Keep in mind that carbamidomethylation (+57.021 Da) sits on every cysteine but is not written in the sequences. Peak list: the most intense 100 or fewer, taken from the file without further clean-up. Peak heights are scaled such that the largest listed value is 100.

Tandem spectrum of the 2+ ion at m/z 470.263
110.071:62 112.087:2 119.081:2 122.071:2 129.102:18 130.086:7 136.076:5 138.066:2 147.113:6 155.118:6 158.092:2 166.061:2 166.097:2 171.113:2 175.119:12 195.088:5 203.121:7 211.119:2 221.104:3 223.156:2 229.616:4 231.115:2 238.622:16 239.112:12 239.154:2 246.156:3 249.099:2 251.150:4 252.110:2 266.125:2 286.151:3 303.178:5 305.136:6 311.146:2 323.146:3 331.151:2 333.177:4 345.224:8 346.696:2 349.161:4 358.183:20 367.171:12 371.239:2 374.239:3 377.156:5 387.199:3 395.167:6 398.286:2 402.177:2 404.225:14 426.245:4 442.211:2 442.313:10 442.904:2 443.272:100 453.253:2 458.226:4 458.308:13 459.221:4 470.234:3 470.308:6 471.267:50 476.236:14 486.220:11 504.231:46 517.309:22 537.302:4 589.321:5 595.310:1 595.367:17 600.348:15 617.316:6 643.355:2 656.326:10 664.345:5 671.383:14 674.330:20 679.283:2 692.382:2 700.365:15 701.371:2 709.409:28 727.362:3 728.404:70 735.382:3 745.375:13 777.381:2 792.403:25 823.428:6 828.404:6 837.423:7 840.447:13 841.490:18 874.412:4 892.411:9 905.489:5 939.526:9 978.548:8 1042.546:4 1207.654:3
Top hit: VMNHIVAR, 0.99
Modified residues: none
Elemental formula: C40H70N14O10S
Calculated mass: 938.5120 Da
Explained intensity: 19%
Cleavages seen: 7 of 7
Peak annotations:
| m/z | ion |
|---|---|
| 110.071 | imm. H |
| 709.409 | y6 |
| 595.367 | y5 |
| 458.308 | y4 |
| 840.447 | y7 |
| 175.119 | y1 |
| 345.224 | y3 |
| 203.121 | a2 |
| 823.428 | y7-17 |
| 246.156 | y2 |
| 231.115 | b2 |
| 346.696 | y6-17^2 |
| 112.087 | imm. R-17 |
| 158.092 | y1-17 |
| 692.382 | y6-17 |

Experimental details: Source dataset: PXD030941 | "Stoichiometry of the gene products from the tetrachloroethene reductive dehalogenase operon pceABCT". Enzyme used for proteolysis: trypsin. Measured on Orbitrap Exploris 480.